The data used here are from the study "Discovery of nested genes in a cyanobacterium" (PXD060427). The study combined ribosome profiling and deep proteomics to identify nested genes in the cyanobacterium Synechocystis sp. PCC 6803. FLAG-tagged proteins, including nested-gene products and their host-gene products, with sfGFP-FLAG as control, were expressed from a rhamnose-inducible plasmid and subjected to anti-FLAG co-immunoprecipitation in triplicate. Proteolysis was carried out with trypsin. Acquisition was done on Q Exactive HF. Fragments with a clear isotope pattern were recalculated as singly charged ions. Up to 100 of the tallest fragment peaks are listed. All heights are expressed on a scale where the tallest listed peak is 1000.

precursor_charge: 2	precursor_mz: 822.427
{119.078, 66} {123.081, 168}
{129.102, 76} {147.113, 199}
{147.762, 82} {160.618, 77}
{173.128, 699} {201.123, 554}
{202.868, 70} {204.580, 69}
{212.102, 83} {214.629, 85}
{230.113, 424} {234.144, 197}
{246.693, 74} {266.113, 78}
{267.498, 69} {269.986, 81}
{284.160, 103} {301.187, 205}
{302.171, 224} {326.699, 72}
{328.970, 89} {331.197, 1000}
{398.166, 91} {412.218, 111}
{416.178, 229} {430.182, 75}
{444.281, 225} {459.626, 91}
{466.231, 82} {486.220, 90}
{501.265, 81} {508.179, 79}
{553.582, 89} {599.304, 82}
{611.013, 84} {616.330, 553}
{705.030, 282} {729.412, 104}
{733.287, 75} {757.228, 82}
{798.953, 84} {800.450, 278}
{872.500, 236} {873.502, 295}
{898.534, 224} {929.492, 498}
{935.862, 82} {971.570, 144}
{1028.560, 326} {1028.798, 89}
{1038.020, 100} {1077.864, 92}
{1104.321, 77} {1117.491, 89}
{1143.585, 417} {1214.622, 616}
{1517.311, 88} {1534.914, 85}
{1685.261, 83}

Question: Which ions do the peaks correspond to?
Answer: 147.113 [y(1)], 234.144 [y(2)], 331.197 [y(3)], 444.281 [y(4)], 616.330 [y(6)], 729.412 [y(7)], 800.450 [y(8)], 929.492 [y(9)], 1028.560 [y(10)], 1143.585 [y(11)], 1214.622 [y(12)], 201.123 [b(2)], 302.171 [b(3)], 501.265 [b(5)], 129.102 [y(1)-H2O], 599.304 [y(6)-NH3], 284.160 [b(3)-H2O], 412.218 [b(4)-H2O], 173.128 [a(2)], 212.102 [internal TQ-H2O], 230.113 [internal TQ], 416.178 [internal TQAD]

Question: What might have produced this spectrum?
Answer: SLTQADVEAIGDLPSK
Chance of being right: 0.99

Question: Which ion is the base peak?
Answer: The ion at m/z 331.197 is y(3), corresponding to the last 3 residues (PSK), charge 1+.

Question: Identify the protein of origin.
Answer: Large ribosomal subunit protein uL10 (rplJ, P23350), residues 118 to 133.

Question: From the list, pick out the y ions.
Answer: y1, y2, y3, y4, y6, y7, y8, y9, y10, y11 and y12.